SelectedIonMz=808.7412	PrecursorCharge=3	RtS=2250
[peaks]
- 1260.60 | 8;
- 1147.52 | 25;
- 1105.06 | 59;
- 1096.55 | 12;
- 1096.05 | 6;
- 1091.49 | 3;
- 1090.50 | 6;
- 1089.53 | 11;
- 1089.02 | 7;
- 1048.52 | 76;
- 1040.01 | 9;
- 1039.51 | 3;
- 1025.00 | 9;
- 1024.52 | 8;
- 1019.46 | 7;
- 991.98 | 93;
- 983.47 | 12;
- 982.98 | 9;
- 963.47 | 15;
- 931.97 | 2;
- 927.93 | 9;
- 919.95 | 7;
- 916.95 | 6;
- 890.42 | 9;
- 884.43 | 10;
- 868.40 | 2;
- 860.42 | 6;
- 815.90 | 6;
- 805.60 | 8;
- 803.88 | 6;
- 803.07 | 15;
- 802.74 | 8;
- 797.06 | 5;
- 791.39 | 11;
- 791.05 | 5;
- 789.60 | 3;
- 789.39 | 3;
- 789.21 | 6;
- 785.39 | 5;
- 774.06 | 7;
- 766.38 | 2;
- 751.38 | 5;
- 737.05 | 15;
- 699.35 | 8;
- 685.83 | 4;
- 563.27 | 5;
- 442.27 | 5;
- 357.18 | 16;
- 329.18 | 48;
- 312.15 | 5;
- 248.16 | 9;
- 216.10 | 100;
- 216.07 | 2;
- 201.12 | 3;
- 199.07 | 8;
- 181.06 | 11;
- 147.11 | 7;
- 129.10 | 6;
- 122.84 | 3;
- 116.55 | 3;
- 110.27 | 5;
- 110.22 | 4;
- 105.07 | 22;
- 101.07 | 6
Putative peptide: SQLLGSAHEVQRFHRDADETK
Est. probability: 0.99
Elemental formula: C102H162N34O35
Calculated mass: 2423.1942 Da
Mass error: +3.1 ppm
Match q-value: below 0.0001
What each peak is:
immonium Q: 101.07
y1-H2O: 129.10
y1: 147.11
b2-NH3: 199.07
b2: 216.10
y2: 248.16
b3-NH3: 312.15
b3: 329.18
b4: 442.27
y5: 563.27
y18 3+: 699.35
y19 3+: 737.05
y12 2+: 751.38
precursor-H2O 3+: 802.74
precursor-NH3 3+: 803.07
y13 2+: 815.90
y14 2+: 884.43
y15 2+: 919.95
y16 2+: 963.47
y17-H2O 2+: 982.98
y17-NH3 2+: 983.47
y17 2+: 991.98
b18 2+: 1024.52
y18-H2O 2+: 1039.51
y18-NH3 2+: 1040.01
y18 2+: 1048.52
b19 2+: 1089.02
b19 2+ isotope: 1089.53
y19-H2O 2+: 1096.05
y19-NH3 2+: 1096.55
y19 2+: 1105.06
Probably mixed in: VEQLGAEGNVEESQK, charge 2, m/z 808.89; its peaks: b3 357.18, y8 890.42, y9 1019.46, y10 1090.50, y11 1147.52

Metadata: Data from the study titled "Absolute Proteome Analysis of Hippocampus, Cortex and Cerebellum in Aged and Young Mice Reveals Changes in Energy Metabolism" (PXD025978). The biological material was derived from Mus musculus. Conditions of this sample: strain: C57BL/10J; extract: SDS lysate, MED FASP LysC and trypsin digest. The proteins had been digested by trypsin. The mass spectrometer used was Q Exactive HF, with HCD as the fragmentation method.